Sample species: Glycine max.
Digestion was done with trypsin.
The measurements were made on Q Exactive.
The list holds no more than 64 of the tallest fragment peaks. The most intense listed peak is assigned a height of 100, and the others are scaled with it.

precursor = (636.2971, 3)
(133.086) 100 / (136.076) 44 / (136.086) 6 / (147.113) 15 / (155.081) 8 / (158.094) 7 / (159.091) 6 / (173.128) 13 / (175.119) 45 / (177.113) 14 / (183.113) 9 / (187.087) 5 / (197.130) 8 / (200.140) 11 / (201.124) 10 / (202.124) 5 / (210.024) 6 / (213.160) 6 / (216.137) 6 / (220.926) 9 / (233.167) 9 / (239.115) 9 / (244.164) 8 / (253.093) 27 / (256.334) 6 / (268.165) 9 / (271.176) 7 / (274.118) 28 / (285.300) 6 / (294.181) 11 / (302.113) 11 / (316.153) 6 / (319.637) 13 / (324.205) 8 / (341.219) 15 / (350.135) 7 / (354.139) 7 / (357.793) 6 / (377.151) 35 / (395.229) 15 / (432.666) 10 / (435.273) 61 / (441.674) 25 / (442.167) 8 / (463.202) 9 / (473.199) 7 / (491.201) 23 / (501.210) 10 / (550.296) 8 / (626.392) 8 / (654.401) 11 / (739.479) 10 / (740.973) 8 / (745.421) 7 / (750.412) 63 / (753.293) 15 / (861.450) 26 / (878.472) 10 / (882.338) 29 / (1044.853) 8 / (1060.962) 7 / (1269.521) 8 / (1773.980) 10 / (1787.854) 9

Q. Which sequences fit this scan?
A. DHTHFDEFQISDFLR (99%)

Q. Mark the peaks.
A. {"y1-NH3": 158.094, "IS-CO internal": 173.128, "y1": 175.119, "IS-H2O internal": 183.113, "IS internal": 201.124, "HT internal": 239.115, "b2": 253.093, "y2-NH3": 271.176, "b5++": 319.637, "SDF internal": 350.135, "b3": 354.139, "b6++": 377.151, "b7-H2O++": 432.666, "y3": 435.273, "b7++": 441.674, "a4": 463.202, "b4": 491.201, "THFD internal": 501.210, "y4": 550.296, "y6": 750.412, "b6": 753.293, "y7-NH3": 861.450, "y7": 878.472, "b7": 882.338}

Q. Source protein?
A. Glutamate decarboxylase (GAD, A8C8H5), residues 382 to 396 (other genes whose proteins hold it: 1).